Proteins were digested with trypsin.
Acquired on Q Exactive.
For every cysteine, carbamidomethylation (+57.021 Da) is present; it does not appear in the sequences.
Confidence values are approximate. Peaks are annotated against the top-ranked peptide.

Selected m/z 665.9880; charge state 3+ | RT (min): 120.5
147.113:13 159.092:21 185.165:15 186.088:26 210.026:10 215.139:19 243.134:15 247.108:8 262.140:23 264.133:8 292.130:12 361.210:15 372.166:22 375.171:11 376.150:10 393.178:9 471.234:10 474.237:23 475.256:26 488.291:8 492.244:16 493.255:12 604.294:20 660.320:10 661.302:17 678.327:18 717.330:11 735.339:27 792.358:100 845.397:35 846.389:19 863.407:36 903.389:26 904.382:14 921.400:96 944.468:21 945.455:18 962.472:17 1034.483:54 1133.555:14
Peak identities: 147.113 y1, 159.092 imm. W, 186.088 internal GQ, 215.139 internal IE-CO, 243.134 internal IE, 262.140 y2, 264.133 a2, 292.130 b2, 361.210 y3, 372.166 internal WGQ, 375.171 b3-H2O, 376.150 b3-NH3, 393.178 b3, 471.234 internal VWGQ, 474.237 b4-H2O, 475.256 y4, 492.244 b4, 604.294 y5, 660.320 precursor-NH3 3+, 661.302 b5-NH3, 678.327 b5, 717.330 b6-H2O, 792.358 y7, 845.397 b7-H2O, 863.407 b7, 903.389 y8-H2O, 904.382 y8-NH3, 921.400 y8, 944.468 b8-H2O, 945.455 b8-NH3, 962.472 b8, 1034.483 y9, 1133.555 y10
What it could be:
- QYTVWGQVIEGMENVDK (secure, 99%)
Formula: C88H134N22O29S; Cleavages seen: 13 of 16; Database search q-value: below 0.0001